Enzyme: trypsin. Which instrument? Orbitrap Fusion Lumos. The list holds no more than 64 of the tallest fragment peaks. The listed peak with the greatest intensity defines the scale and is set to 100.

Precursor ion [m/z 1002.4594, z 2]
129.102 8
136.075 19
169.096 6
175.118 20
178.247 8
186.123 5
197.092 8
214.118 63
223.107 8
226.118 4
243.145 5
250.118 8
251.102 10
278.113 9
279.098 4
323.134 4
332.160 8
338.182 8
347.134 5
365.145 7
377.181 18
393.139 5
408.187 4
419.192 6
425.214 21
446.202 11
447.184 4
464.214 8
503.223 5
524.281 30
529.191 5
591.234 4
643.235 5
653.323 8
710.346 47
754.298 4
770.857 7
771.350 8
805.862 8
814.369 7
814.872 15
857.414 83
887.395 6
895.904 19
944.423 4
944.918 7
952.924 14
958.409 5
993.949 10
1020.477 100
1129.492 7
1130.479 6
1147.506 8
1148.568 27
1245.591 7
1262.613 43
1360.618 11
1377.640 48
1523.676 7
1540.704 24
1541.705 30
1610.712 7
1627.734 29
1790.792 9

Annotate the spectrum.
y1 +R (175.12), y2 +Y (338.18), y3 +S (425.21), y4 +V (524.28), y5 +E (653.32), y6 +G (710.35), y7 +F (857.41), y8 +Y (1020.48), y9 +K (1148.57), y10 +N (1262.61), y11 +D (1377.64), y12 +Y (1540.70), y12^2 (770.86), y13 +S (1627.73), y13^2 (814.37), y14 +Y (1790.79), y14^2 (895.90), y15^2 +N (952.92), b2 +VN (214.12), b3 +Y (377.18), b4 +S (464.21), b9 (1147.51), y3-NH3 (408.19), y10-NH3 (1245.59), y11-NH3 (1360.62), y12-NH3 (1523.68), y13-NH3 (1610.71), y13-NH3^2 (805.86), y14-NH3^2 (887.40), b2-NH3 (197.09), b4-H2O (446.20), b4-NH3 (447.18), b9-H2O (1129.49), b9-NH3 (1130.48), a2 (186.12), parent-NH3^2 (993.95), int(YS-CO) (223.11), int(NK) (243.15), int(NY-CO) (250.12), int(YS) (251.10), int(NY) (278.11), int(YD) (279.10), int(NYS-H2O) (347.13), int(NYS) (365.15), int(YDN) (393.14), int(YSYD) (529.19), Y immonium (136.08), y12+i (1541.71)

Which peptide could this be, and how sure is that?
VNYSYDNKYFGEVSYR [confident, 99%]